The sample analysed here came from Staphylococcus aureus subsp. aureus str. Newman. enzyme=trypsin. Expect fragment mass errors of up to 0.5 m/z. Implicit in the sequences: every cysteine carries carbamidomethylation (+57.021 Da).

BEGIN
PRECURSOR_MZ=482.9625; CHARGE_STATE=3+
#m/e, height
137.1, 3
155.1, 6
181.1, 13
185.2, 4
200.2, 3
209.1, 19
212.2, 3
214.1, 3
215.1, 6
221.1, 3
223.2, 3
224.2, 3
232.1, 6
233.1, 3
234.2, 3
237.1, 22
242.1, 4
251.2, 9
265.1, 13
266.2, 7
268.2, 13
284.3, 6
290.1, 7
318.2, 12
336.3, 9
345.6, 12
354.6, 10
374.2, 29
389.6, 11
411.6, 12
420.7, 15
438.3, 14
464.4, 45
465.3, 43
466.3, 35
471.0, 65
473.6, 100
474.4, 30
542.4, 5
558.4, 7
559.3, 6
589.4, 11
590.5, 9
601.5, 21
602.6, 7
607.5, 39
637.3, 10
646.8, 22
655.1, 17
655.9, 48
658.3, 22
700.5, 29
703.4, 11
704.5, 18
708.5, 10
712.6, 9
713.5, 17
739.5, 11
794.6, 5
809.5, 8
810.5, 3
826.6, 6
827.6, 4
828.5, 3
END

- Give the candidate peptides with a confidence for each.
    K[+8.0142]PGTPNK[+8.0142]TPLLEK[+8.0142] (0.99)

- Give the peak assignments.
  155.1 [y1], 284.3 [y2], 708.5 [y6], 354.6 [y6^2], 655.9 [y12^2], 234.2 [b2], 739.5 [b7], 420.7 [b8^2], 589.4 [y5-18], 471.0 [y8-18^2], 374.2 [b4-18], 607.5 [y5 or y11^2], 646.8 [b12^2 or y12-18^2]

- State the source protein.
  Ribosomal RNA small subunit methyltransferase G (rsmG, A6QKK0), residues 227 to 239.